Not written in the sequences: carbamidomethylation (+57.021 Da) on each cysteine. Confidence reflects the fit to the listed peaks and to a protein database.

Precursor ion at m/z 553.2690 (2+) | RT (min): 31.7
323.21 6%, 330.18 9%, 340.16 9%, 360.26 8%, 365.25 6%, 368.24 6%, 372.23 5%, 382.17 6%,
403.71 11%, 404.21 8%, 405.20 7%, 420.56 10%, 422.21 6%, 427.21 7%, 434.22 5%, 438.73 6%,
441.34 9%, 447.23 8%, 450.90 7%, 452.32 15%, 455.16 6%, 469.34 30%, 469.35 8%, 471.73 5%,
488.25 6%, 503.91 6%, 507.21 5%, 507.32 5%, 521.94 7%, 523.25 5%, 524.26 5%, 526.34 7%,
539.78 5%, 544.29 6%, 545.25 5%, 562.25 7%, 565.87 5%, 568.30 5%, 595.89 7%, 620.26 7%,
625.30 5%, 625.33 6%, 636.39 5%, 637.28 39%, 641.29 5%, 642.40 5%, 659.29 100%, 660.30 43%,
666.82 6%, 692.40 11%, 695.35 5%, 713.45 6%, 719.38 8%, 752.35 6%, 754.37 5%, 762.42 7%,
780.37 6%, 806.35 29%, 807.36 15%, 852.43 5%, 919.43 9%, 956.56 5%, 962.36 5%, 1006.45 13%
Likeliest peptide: VSIFPDSGHF
Assignment confidence: confident
Other possibilities: none
Modified residues: none
Formula: C52H72N12O15
Calculated monoisotopic mass: 1104.5240 Da
Error: -0.5 ppm
Share of listed intensity explained: 40%
Protein match: T-complex protein 1 subunit theta (CCT8, P50990)
Position in protein: 188-197
Neutral mass: 1104.523 Da
Residues whose order the peaks leave open: D6-S7, G8-F10
Annotated peaks: 360.26: y3; 562.25: y5; 659.29: y6; 330.18: y6++; 806.35: y7; 403.71: y7++; 919.43: y8; 1006.45: y9; 526.34: b5-H2O; 447.23: y4 or b4; 660.30: y6 M+1; 807.36: y7 M+1

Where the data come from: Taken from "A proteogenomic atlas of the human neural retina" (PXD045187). Origin (species): Homo sapiens. Conditions of this sample: material: neural retina; clinical group: healthy (no visual impairment). Digested with chymotrypsin. Measured on timsTOF Pro 2. Expect fragment mass errors of up to 0.5 m/z.